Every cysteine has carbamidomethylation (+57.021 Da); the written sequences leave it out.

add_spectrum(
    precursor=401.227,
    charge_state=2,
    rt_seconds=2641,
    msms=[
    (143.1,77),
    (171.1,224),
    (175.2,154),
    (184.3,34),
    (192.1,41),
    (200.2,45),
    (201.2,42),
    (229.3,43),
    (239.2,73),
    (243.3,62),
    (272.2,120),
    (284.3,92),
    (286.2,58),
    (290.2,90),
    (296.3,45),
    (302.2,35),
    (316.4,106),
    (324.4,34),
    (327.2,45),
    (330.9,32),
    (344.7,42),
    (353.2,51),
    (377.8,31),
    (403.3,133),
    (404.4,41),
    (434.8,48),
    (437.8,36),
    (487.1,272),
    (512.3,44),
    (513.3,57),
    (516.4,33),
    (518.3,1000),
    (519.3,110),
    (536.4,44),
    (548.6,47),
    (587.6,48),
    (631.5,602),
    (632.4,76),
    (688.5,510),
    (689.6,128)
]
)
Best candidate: LGLDLDR
Conf.: 99%
Close rivals: nothing close
Mods: none
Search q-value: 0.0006
Source protein: NADH dehydrogenase [ubiquinone] iron-sulfur protein 5 (NDUFS5, A0A4X1VX77)
Position in protein: 10-16
Residues whose order the peaks leave open: none
What each peak is:
518.3,y4
631.5,y5
688.5,y6
171.1,b2
175.2,y1
403.3,y3
689.6,y6 iso1
272.2,y2-18
519.3,y4 iso1
316.4,y5(2+)
284.3,b3
290.2,y2
143.1,a2
632.4,y5 iso1
512.3,b5
344.7,y6(2+)
404.4,y3 iso1

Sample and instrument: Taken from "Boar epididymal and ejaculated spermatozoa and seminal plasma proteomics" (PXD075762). Organism: Sus scrofa domesticus. Experimental condition: strain: Pietrain; material: epididymal spermatozoa; health: mature fertile; fraction: gel band 18; extract: SDS extraction, SDS-PAGE in-gel tryptic digest. Proteolysis was carried out with trypsin. Instrument: LTQ Orbitrap Velos (fragmentation by CID). Fragments were measured at unit resolution, so match them within 0.5 m/z.